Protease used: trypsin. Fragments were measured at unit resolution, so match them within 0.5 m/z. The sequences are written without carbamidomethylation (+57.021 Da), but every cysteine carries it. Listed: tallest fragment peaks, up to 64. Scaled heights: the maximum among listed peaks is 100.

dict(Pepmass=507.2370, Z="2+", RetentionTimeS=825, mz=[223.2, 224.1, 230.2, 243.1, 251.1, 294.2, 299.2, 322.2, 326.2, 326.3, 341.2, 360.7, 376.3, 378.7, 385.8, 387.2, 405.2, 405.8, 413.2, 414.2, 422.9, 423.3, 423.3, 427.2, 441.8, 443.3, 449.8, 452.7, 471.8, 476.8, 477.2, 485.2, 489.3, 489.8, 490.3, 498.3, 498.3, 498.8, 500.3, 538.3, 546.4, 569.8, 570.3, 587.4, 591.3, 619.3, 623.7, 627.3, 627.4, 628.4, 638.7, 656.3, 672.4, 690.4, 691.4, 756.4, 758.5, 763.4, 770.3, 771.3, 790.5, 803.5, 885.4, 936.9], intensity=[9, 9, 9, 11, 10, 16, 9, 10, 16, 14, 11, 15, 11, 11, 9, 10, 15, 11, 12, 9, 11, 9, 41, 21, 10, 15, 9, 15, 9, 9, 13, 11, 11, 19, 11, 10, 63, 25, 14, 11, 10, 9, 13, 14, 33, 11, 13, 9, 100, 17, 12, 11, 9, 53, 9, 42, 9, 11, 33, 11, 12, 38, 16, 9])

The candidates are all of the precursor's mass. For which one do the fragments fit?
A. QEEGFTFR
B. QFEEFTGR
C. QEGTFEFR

A, peptide QEEGFTFR.

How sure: confident, 99%
Fragment matches: 627.4 y5, 498.3 p-18^2, 756.4 y6, 423.3 y3, 591.3 b5, 427.2 b4-17, 628.4 y5 13C, 885.4 y7, 405.2 y3-18, 443.3 y7^2, 570.3 y4, 378.7 y6^2, 387.2 b3, 322.2 y2, 230.2 a2